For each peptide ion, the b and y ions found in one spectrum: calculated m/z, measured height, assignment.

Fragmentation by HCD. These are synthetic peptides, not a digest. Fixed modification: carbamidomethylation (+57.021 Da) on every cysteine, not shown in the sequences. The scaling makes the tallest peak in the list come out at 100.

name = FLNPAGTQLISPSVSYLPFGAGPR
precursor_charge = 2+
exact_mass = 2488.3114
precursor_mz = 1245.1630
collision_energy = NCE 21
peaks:
175.119   1 = y1+
261.160   1 = b2+
272.172   4 = y2+
329.193   12 = y3+
375.203   4 = b3+
400.230   2 = y4+
457.252   7 = y5+
472.255   1 = b4+
543.293   9 = b5+
600.314   6 = b6+
604.320   1 = y6+
701.362   84 = b7+
701.373   84 = y7+
814.457   13 = y8+
829.420   16 = b8+
942.504   32 = b9+
974.020   1 = y19++
977.520   6 = y9+
1055.588   74 = b10+
1058.065   71 = y21++
1064.552   24 = y10+
1115.087   19 = y22++
1142.620   44 = b11+
1163.621   4 = y11+
1239.673   1 = b12+
1250.653   3 = y12+
1326.705   1 = b13+
1347.706   75 = y13+
1425.774   9 = b14+
1434.738   100 = y14+
1512.806   2 = b15+
1547.822   24 = y15+
1660.906   11 = y16+
1675.869   3 = b16+
1788.953   22 = b17+
1788.964   22 = y17+
1890.012   3 = y18+
1947.033   5 = y19+

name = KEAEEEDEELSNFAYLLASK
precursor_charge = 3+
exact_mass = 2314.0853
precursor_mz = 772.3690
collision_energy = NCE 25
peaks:
147.113   7 = y1+
234.145   12 = y2+
258.145   5 = b2+
305.182   36 = y3+
418.266   22 = y4+
458.225   8 = b4+
531.350   9 = y5+
545.215   23 = b9++
601.757   8 = b10++
645.273   34 = b11++
694.413   63 = y6+
702.294   9 = b12++
765.451   74 = y7+
775.828   43 = b13++
831.337   19 = b7+
892.878   11 = b15++
912.519   58 = y8+
960.379   23 = b8+
1026.562   47 = y9+
1089.422   100 = b9+
1113.594   68 = y10+
1202.506   28 = b10+
1403.581   8 = b12+

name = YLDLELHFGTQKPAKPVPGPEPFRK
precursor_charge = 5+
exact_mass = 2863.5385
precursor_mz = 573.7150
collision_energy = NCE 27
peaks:
147.113   2 = y1+
274.171   18 = y4++
277.155   42 = b2+
375.213   1 = y10+++
387.219   21 = y6++
392.182   12 = b3+
415.730   2 = y7++
442.729   2 = b7++
450.282   2 = y3+
464.256   70 = y8++
473.942   11 = y13+++
505.266   2 = b4+
516.640   1 = y14+++
547.335   58 = y4+
559.326   5 = y15+++
562.317   6 = y10++
581.314   2 = b15+++
612.016   6 = y17+++
626.364   3 = y11++
634.308   3 = b5+
646.688   1 = b17+++
661.039   16 = y18+++
661.883   2 = y12++
676.378   100 = y5+
698.046   5 = b19+++
706.725   16 = y19+++
710.409   37 = y13++
744.420   14 = y20+++
747.392   2 = b6+
773.430   7 = y6+
774.456   9 = y14++
787.434   12 = y21+++
825.129   3 = y22+++
830.452   8 = y7+
863.471   3 = y23+++
889.010   3 = y16++
927.505   13 = y8+
991.055   2 = y18++
1123.626   2 = y10+

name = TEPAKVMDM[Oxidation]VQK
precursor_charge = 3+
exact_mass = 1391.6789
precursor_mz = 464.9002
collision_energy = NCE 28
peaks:
147.113   4 = y1+
231.098   36 = b2+
275.171   4 = y2+
374.240   1 = y3+
497.757   17 = y8++
521.275   7 = y4+
533.275   9 = y9++
581.802   100 = y10++
636.302   6 = y5+
646.323   3 = y11++
767.343   14 = y6+
866.411   17 = y7+
994.506   7 = y8+
1065.543   3 = y9+

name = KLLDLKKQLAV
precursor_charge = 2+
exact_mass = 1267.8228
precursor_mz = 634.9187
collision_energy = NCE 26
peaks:
189.123   4 = y2+
242.186   8 = b2+
355.270   7 = b3+
470.297   14 = b4+
484.319   4 = b8++
514.329   14 = y9++
540.861   55 = b9++
558.361   11 = y5+
570.871   24 = y10++
576.379   100 = b10++
583.381   9 = b5+
686.456   8 = y6+
711.476   8 = b6+
799.540   16 = y7+
914.567   16 = y8+
967.630   4 = b8+
1027.651   24 = y9+
1140.735   8 = y10+

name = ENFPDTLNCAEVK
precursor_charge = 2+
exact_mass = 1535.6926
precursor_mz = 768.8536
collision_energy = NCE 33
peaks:
147.113   12 = y1+
244.093   100 = b2+
246.181   15 = y2+
375.224   4 = y3+
391.161   10 = b3+
446.261   9 = y4+
467.737   1 = y8++
573.777   47 = y10++
606.292   14 = y5+
647.311   18 = y11++
720.334   30 = y6+
817.373   1 = b7+
833.419   16 = y7+
934.466   26 = y8+
1049.493   24 = y9+
1146.546   86 = y10+
1293.614   5 = y11+

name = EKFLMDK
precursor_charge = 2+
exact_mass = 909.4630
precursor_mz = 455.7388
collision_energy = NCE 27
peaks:
147.113   24 = y1+
258.145   4 = b2+
262.140   33 = y2+
327.170   1 = y5++
391.217   17 = y6++
393.180   49 = y3+
405.213   8 = b3+
506.264   38 = y4+
518.297   1 = b4+
649.338   1 = b5+
653.333   100 = y5+
764.365   6 = b6+
781.428   3 = y6+

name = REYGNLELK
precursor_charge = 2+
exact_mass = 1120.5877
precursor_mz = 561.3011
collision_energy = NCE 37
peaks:
147.113   46 = y1+
253.622   1 = b4++
260.197   34 = y2+
286.151   4 = b2+
310.643   3 = b5++
367.185   2 = b6++
389.239   3 = y3+
431.706   1 = b7++
449.214   4 = b3+
502.324   2 = y4+
506.236   8 = b4+
620.279   66 = b5+
673.388   1 = y6+
733.363   44 = b6+
836.451   1 = y7+
862.405   100 = b7+
965.494   1 = y8+
975.489   10 = b8+

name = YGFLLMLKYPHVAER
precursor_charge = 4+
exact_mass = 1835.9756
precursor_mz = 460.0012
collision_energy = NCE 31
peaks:
175.119   12 = y1+
221.092   13 = b2+
306.167   20 = y5++
354.693   21 = y6++
368.160   14 = b3+
371.545   2 = y9+++
375.199   22 = y3+
415.225   6 = y10+++
436.225   20 = y7++
452.920   11 = y11+++
474.267   32 = y4+
481.245   2 = b4+
490.615   10 = y12+++
500.272   26 = y8++
539.638   3 = y13+++
556.814   36 = y9++
558.645   14 = y14+++
594.329   2 = b5+
611.326   15 = y5+
622.334   43 = y10++
678.876   35 = y11++
708.379   100 = y6+
735.419   14 = y12++
871.442   46 = y7+
999.537   14 = y8+
1112.621   4 = y9+

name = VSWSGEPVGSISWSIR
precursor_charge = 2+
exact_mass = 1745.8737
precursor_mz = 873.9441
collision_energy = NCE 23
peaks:
175.119   4 = y1+
288.203   1 = y2+
373.187   2 = b3+
375.235   5 = y3+
460.219   5 = b4+
551.306   5 = y10++
561.314   3 = y4+
646.283   17 = b6+
648.346   10 = y5+
687.854   2 = y13++
761.430   4 = y6+
780.894   20 = y14++
824.410   6 = y15++
842.404   8 = b8+
848.462   3 = y7+
899.426   3 = b9+
905.484   17 = y8+
1004.552   2 = y9+
1099.542   2 = b11+
1101.605   100 = y10+
1186.574   2 = b12+
1230.648   7 = y11+
1287.669   16 = y12+
1372.653   2 = b13+
1374.701   12 = y13+

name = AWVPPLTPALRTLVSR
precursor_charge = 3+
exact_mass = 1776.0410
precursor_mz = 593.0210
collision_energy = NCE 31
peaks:
175.119   3 = y1+
258.124   35 = b2+
357.192   3 = b3+
506.817   3 = y9++
557.341   4 = y10++
613.883   4 = y11++
662.409   31 = y12++
710.935   100 = y13++
760.470   15 = y14++